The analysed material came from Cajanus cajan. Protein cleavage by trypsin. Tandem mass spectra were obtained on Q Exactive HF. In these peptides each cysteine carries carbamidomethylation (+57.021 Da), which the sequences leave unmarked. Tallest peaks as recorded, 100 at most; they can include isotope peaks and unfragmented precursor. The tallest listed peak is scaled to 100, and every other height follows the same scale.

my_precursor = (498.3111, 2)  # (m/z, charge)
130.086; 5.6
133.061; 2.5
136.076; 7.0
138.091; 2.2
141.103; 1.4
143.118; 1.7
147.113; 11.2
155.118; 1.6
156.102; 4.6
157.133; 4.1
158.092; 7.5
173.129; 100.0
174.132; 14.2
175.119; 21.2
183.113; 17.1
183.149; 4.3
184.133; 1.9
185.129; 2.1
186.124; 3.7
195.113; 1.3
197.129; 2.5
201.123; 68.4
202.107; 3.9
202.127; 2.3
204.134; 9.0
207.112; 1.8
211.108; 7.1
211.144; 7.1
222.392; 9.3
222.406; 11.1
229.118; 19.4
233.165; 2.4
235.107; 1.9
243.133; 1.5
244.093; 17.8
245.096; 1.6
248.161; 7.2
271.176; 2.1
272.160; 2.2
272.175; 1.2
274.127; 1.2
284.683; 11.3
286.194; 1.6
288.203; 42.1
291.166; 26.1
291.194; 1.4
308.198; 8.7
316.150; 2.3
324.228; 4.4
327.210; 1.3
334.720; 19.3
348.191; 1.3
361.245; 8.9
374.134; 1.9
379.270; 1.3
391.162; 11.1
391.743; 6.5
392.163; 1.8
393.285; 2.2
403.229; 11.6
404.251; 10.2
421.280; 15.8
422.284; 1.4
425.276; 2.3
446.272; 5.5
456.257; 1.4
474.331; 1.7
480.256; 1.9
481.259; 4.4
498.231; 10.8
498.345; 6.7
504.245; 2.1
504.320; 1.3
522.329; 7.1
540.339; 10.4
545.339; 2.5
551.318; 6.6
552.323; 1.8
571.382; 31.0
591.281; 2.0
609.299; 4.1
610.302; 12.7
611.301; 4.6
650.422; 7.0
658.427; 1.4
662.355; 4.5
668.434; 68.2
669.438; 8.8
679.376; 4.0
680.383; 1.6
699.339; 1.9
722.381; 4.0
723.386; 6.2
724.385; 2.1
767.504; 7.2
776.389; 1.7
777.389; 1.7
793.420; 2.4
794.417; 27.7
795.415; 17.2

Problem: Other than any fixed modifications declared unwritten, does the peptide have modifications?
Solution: No modifications to list.

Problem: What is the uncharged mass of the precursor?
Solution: 994.608 Da [(m/z − 1.00728) × 2].

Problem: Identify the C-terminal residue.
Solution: Lysine, symbol K.

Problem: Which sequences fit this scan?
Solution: EVVPPILTK
Estimated confidence: confident, 99%

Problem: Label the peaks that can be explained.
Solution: 130.086 = y1-NH3, 147.113 = y1, 201.123 = a2, 202.127 = a2 iso1, 211.108 = b2-H2O, 229.118 = b2, 248.161 = y2, 286.194 = y5 2+, 308.198 = int. PPI, 324.228 = int. PIL, 334.720 = y6 2+, 361.245 = y3, 421.280 = int. PPIL, 422.284 = int. PPIL iso1, 425.276 = y8-NH3 2+, 474.331 = y4, 522.329 = int. PPILT, 571.382 = y5, 650.422 = y6-H2O, 668.434 = y6, 669.438 = y6 iso1, 767.504 = y7